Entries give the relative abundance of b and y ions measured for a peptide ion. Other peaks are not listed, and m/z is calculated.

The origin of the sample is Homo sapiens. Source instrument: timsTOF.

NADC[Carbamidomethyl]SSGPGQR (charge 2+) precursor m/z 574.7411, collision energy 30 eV
301.114 61 b3+
303.178 82 y2+
457.252 59 y4+
461.145 54 b4+
514.273 79 y5+
601.305 68 y6+
688.337 100 y7+
848.368 19 y8+
963.395 16 y9+
1034.432 71 y10+

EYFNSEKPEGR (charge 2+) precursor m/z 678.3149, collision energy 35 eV
440.182 77 b3+
458.236 100 y4+
715.373 61 y6+
802.405 95 y7+
916.448 30 y8+
1063.517 55 y9+

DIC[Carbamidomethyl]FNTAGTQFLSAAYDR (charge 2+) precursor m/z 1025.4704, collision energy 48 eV
389.149 63 b3+
453.209 100 y3+
524.246 63 y4+
595.283 87 y5+
650.260 28 b5+
682.315 11 y6+
751.308 55 b6+
795.400 56 y7+
822.345 68 b7+
942.468 80 y8+
1070.526 73 y9+
1171.574 61 y10+
1228.596 54 y11+
1255.541 20 b11+
1299.633 87 y12+
1368.625 53 b12+
1400.680 51 y13+

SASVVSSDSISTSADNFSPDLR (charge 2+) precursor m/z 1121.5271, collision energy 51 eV
444.245 74 b5+
500.283 48 y4+
531.277 93 b6+
587.315 86 y5+
963.453 10 y8+
1034.490 100 y9+
1121.522 47 y10+
1121.532 85 b12+

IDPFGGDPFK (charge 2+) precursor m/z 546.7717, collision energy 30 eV
229.118 24 b2+
294.181 15 y2+
326.171 59 b3+
391.234 100 y3+
506.261 40 y4+
563.282 39 y5+
620.304 68 y6+
702.309 28 b7+
767.372 35 y7+
864.425 27 y8+
979.452 39 y9+

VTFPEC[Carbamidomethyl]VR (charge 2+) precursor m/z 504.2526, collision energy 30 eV
201.123 26 b2+
434.218 11 y3+
563.261 26 y4+
660.313 100 y5+
807.382 42 y6+
908.429 31 y7+